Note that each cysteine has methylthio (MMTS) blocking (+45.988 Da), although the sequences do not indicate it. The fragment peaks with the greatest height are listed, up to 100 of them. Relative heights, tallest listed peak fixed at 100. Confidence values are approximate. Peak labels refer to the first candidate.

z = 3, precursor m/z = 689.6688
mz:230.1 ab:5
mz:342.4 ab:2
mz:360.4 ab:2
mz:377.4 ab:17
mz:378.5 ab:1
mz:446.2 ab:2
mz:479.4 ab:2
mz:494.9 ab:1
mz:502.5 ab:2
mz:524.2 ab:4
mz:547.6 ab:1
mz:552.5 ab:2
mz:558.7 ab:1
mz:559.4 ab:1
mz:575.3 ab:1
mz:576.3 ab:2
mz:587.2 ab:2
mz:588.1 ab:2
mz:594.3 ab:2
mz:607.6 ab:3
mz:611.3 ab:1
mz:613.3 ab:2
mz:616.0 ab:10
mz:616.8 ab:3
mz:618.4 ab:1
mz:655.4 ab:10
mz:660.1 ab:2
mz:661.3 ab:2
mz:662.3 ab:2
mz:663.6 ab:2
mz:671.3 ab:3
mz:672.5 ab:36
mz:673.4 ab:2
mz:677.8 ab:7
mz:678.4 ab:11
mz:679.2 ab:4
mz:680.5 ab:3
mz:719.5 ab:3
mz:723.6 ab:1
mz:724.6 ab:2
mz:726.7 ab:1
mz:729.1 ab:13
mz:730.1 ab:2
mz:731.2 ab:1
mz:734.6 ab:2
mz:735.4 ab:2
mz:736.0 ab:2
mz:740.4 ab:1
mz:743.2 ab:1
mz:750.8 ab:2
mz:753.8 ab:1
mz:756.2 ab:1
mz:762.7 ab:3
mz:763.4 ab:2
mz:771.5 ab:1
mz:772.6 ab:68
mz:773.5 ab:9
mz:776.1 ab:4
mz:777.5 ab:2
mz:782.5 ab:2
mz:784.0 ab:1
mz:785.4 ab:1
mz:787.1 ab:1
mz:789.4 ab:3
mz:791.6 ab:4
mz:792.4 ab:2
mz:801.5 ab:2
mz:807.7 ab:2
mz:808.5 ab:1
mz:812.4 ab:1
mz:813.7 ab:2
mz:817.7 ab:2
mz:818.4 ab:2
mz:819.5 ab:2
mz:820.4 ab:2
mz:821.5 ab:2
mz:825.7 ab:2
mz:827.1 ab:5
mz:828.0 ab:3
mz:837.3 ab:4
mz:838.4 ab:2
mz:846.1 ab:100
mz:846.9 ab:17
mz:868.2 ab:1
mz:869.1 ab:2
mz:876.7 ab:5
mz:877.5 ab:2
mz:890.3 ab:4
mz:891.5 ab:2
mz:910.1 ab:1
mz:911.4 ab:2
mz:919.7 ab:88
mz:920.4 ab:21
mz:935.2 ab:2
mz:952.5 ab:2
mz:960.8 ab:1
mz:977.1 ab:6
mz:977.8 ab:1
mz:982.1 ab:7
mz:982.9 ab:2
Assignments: y9 2+ (616.0); y10 2+ +I (672.5); y11 2+ +L (729.1); y12 2+ +S (772.6); y13 2+ +F (846.1); y14 2+ +F (919.7); y15 2+ +D (977.1); b2 +ND (230.1); b3 +F (377.4); b4 +F (524.2); b7-NH3 (820.4); b3 13C (378.5)
Proposed sequence: NDFFSLINQFHEWIEK [confident]
Formula: C98H135N23O27
Calculated monoisotopic mass: 2065.9898 Da
Explained intensity: 59%
Backbone bonds with an ion: 7 of 15
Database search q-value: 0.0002
Protein match: Calponin-homology (CH) domain-containing protein (BEMITA_LOCUS11380, A0A9P0CGX5)
Location: 6788-6803
Species: Bemisia tabaci
Precursor neutral mass: 2065.985 Da

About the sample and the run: Biological source: Bemisia tabaci. Recorded for this sample: material: whole adult insects; medium: cotton seedlings. Digestion protease: trypsin. The measurements were made on LTQ Orbitrap Velos. Fragment tolerance: 0.5 m/z.